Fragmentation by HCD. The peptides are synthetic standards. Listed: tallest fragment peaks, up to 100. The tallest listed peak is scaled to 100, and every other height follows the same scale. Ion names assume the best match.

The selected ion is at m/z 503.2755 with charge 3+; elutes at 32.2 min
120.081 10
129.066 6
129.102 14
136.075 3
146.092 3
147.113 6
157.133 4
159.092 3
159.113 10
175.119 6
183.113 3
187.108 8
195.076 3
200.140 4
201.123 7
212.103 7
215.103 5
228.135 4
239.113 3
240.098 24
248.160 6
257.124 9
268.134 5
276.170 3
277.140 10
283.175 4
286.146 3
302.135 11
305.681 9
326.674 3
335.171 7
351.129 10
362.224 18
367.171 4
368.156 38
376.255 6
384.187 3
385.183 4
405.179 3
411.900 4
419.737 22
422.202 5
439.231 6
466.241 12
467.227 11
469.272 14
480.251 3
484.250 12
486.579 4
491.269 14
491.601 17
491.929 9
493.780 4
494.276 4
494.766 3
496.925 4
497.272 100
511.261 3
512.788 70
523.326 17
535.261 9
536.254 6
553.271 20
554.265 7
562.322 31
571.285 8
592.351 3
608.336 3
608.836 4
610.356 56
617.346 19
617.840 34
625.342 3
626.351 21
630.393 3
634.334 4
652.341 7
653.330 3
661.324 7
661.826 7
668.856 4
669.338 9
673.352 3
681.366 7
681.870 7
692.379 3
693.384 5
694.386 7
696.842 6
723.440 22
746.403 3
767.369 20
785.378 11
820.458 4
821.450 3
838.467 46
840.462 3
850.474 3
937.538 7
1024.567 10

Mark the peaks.
y1: 147.113
y2: 248.160
y3: 376.255
y4: 523.326
y5: 610.356
y5(2+): 305.681
y6: 723.440
y6(2+): 362.224
y7: 838.467
y7(2+): 419.737
y8: 937.538
y8(2+): 469.272
y9: 1024.567
y9(2+): 512.788
y10(2+): 562.322
y11(2+): 626.351
b2: 257.124
b3: 385.183
b4: 484.250
b5: 571.285
b7: 785.378
y1-18: 129.102
y5-18: 592.351
y7-18: 820.458
y11-18(2+): 617.346
y11-17(2+): 617.840
y12-17(2+): 681.870
b2-18: 239.113
b2-17: 240.098
b3-18: 367.171
b3-17: 368.156
b4-18: 466.241
b4-17: 467.227
b5-18: 553.271
b6-18: 652.341
b6-17: 653.330
b7-18: 767.369
precursor-18(3+): 497.272
VS-28 internal: 159.113
LS-18 internal: 183.113
VS internal: 187.108
QV-28 internal: 200.140
LS internal: 201.123
VD internal: 215.103
QV internal: 228.135
FK internal: 276.170
SVD internal: 302.135
Imm-F: 120.081

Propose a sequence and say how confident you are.
* QQQVSVDLSFKTK: very strong

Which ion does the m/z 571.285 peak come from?
That peak, m/z 571.285, is b5: the first 5 residues (QQQVS), charge 1+.

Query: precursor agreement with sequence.
With a calculated m/z of 503.2753, the error comes to +0.3 ppm.

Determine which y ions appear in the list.
y1, y2, y3, y4, y5, y6, y7, y8, y9, y10 and y11.

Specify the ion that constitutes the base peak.
That's precursor-18(3+) at m/z 497.272, in other words the whole peptide after loss of water.